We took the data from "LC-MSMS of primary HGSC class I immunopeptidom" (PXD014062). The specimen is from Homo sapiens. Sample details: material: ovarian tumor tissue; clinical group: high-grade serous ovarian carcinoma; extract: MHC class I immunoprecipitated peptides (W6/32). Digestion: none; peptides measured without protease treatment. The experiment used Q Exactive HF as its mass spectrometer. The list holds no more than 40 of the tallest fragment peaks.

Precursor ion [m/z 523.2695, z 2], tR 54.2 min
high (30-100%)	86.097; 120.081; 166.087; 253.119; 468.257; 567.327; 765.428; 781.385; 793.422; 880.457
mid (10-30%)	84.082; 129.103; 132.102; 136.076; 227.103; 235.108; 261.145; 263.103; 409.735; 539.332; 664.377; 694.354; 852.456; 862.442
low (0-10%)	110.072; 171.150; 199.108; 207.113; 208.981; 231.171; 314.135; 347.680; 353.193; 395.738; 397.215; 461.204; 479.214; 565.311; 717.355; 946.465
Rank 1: VPRDVPESF, 99%
Modified residues: none
Explained intensity: 72%
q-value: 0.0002
Protein: WD repeat-containing protein 75 (WDR75, Q8IWA0)
Measured neutral mass: 1044.524 Da
Order taken from the database: P2-D4
Assignments: 120.081 imm(F), 166.087 y1, 199.108 int(PE-CO), 227.103 int(PE), 235.108 y2-H2O, 253.119 y2, 314.135 int(PES), 397.215 b7^2, 461.204 y4-H2O, 468.257 b4, 479.214 y4, 539.332 a5, 565.311 int(PRDVP), 567.327 b5, 664.377 b6, 694.354 int(PRDVPE), 765.428 a7, 793.422 b7, 852.456 a8, 862.442 b8-H2O, 880.457 b8, 946.465 y8